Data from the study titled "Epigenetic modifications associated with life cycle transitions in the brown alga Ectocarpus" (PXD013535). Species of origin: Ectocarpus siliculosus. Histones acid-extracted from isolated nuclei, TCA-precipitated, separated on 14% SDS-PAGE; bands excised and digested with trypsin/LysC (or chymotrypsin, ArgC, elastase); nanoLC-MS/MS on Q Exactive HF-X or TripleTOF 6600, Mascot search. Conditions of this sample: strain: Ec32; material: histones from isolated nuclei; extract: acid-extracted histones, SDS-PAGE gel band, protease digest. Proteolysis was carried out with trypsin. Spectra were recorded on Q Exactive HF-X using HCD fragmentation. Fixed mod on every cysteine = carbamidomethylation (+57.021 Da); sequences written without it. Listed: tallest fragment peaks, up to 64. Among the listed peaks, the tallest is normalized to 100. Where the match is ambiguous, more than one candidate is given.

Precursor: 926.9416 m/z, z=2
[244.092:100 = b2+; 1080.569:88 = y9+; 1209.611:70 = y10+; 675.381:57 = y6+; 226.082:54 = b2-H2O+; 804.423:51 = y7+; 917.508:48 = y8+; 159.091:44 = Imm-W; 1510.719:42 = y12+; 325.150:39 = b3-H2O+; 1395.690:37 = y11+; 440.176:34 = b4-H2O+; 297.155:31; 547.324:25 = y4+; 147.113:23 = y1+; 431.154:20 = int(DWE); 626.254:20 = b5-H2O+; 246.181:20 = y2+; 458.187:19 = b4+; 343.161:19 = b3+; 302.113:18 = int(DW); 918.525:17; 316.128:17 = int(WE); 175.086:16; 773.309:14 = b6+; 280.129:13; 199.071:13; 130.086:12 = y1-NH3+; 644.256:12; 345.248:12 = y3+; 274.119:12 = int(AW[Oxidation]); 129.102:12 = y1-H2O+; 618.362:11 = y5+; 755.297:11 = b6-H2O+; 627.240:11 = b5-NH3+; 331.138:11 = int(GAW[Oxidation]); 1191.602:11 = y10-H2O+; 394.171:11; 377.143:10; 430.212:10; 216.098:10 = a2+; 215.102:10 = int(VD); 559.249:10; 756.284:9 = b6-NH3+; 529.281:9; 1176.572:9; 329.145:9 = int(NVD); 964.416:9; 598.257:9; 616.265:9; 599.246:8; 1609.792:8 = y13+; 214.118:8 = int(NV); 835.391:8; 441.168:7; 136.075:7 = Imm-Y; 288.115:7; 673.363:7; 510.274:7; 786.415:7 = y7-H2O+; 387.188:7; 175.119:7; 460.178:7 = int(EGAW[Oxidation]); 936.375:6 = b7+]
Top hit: ENVDWEYLEGAW[Oxidation]VVK
Confidence: strong
Lower-ranked matches: none in contention
Backbone bonds with an ion: 13 of 14 | From protein: Adhesin domain-containing protein (Esi_0024_0144, D8LJ91) | Position in protein: 256-270 | Organism: Ectocarpus siliculosus | Observed mass: 1851.869 Da | Residues whose order the peaks leave open: E1-N2